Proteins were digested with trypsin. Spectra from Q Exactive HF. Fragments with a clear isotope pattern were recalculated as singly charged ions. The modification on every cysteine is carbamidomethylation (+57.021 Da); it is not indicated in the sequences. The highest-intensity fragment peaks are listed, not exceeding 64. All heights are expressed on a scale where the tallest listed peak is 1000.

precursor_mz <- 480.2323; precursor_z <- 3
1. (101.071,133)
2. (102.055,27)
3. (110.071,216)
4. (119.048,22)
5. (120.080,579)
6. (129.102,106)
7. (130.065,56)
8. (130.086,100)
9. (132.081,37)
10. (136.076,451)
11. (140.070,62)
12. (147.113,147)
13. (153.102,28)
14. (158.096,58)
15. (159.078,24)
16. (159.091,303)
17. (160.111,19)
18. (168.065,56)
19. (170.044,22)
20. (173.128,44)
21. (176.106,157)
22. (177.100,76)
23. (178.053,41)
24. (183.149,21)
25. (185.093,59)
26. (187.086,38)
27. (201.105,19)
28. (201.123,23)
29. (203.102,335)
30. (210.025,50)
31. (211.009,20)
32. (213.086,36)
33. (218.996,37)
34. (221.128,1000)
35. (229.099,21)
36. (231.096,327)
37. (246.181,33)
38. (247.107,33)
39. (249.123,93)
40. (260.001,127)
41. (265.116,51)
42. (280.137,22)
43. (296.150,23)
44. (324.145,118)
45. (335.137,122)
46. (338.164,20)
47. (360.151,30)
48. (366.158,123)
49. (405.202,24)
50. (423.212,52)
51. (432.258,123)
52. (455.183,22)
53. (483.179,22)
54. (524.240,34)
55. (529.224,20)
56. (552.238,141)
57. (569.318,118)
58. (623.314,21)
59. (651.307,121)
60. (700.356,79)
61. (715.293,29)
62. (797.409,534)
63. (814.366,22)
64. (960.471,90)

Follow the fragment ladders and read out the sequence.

Precursor record: m/z 480.2323 | charge 3+ | neutral mass 1437.675 Da.

y-ion ladder, read starting at the C-terminus, from H2O plus a proton (19.018):
y1 147.113: +128.095 = K
y2 246.181: +99.068 = V
y3 432.258: +186.077 = W
y4 569.318: +137.060 = H
y5 700.356: +131.038 = M
y6 797.409: +97.053 = P
y7 960.471: +163.062 = Y
Step from the last y ion to MH+: 478.21 = a gap, not read here

The steps fix <478.21>YPMHWVK, where a mass stands for residues that they leave open.

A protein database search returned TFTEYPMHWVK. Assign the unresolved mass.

478.21 Da is TFTE, whose residues add up to 478.206.
Whole peptide: calculated 1437.675 Da, measured 1437.675.

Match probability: 99%
Marked peaks: imm(E) at 102.055, imm(H) at 110.071, imm(F) at 120.080, y1-H2O at 129.102, y1-NH3 at 130.086, imm(Y) at 136.076, y1 at 147.113, imm(W) at 159.091, int. PM-CO at 201.105, int. TE-CO at 203.102, int. TE-H2O at 213.086, a2 at 221.128, int. PM at 229.099, int. TE at 231.096, y2 at 246.181, b2 at 249.123, int. HW-CO at 296.150, int. HW at 324.145, int. PMH at 366.158, int. HWV at 423.212, y3 at 432.258, int. MHW at 455.183, int. YPMH at 529.224, int. PMHW at 552.238, y4 at 569.318, int. PMHWV at 651.307, y5 at 700.356, y6 at 797.409, y7 at 960.471